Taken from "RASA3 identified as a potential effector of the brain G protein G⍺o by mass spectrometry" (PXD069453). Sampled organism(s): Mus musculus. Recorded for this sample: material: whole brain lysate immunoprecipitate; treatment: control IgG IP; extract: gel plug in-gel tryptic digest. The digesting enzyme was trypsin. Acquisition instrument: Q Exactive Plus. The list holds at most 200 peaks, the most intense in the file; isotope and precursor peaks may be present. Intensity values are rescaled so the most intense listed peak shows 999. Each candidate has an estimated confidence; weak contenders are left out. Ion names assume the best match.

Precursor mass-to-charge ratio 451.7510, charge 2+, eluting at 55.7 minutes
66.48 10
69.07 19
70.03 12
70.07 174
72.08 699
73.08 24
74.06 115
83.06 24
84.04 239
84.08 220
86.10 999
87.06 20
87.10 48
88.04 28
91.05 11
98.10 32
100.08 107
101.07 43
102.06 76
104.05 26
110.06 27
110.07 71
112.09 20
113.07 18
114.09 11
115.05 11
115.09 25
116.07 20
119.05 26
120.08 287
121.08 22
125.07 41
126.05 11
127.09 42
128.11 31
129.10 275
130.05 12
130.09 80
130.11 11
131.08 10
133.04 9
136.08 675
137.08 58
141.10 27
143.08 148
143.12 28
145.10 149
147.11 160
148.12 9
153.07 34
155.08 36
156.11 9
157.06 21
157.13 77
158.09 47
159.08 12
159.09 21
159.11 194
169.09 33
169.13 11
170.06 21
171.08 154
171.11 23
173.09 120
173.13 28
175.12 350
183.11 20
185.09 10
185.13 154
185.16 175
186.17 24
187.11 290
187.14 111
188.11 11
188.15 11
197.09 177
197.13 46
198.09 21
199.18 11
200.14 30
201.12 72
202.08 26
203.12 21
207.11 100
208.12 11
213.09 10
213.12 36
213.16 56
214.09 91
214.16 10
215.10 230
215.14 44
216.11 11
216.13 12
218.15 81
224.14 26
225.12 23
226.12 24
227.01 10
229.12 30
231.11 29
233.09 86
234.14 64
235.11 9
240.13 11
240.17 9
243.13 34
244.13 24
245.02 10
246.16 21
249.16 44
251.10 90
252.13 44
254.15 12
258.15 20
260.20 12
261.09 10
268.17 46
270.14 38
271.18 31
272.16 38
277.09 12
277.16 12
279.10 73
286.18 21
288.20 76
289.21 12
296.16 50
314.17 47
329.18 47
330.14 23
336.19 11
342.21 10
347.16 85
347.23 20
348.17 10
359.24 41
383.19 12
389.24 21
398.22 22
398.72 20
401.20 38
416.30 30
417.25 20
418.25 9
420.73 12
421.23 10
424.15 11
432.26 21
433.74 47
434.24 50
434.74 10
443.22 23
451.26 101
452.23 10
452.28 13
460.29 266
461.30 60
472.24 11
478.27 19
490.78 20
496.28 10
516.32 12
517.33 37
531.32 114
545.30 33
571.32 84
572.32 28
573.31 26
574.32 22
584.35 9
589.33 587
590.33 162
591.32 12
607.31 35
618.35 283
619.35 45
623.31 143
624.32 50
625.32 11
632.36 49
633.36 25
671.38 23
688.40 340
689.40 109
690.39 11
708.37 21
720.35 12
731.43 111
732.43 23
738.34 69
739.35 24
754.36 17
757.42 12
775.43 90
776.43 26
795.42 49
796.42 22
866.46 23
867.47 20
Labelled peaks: 175.12 = y1 +R, 288.20 = y2 +L, 359.24 = y3 +A, 460.29 = y4 +T, 589.33 = y5 +E, 688.40 = y6 +V, 775.43 = y7 +S, 215.10 = b2 +[+26.0157]-TS, 314.17 = b3 +V, 443.22 = b4 +E, 158.09 = y1-NH3, 271.18 = y2-NH3, 342.21 = y3-NH3, 571.32 = y5-H2O, 336.19 = y6-NH3²⁺, 757.42 = y7-H2O, 197.09 = b2-H2O, 296.16 = b3-H2O, 100.08 = a1, 187.11 = a2, 286.18 = a3, 145.10 = internal TA-CO, 155.08 = internal TA-H2O, 157.13 = internal AL-CO, 173.09 = internal TA, 185.13 = internal AL, 201.12 = internal VE-CO, 229.12 = internal VE, 401.20 = internal VETA, 72.08 = imm. V, 74.06 = imm. T, 84.04 = imm. E-H2O, 86.10 = imm. L/I, 102.06 = imm. E, 112.09 = imm. R-NH3, 73.08 = imm. V iso1, 87.10 = imm. L/I iso1, 188.11 = a2 iso1, 198.09 = b2-H2O iso1, 216.11 = b2 iso1, 289.21 = y2 iso1, 461.30 = y4 iso1, 572.32 = y5-H2O iso1, 590.33 = y5 iso1, 689.40 = y6 iso1, 776.43 = y7 iso1
Leading candidate: [+26.0157]-TSVETALR
Certainty: 0.85
Modified residues: an acetaldehyde adduct on the N-terminus
Theoretical neutral mass: 901.4869 Da
Intensity explained: 47%
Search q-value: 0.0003
Protein: F-actin-capping protein subunit alpha-2 (Capza2, P47754)
Protein's organism: Mus musculus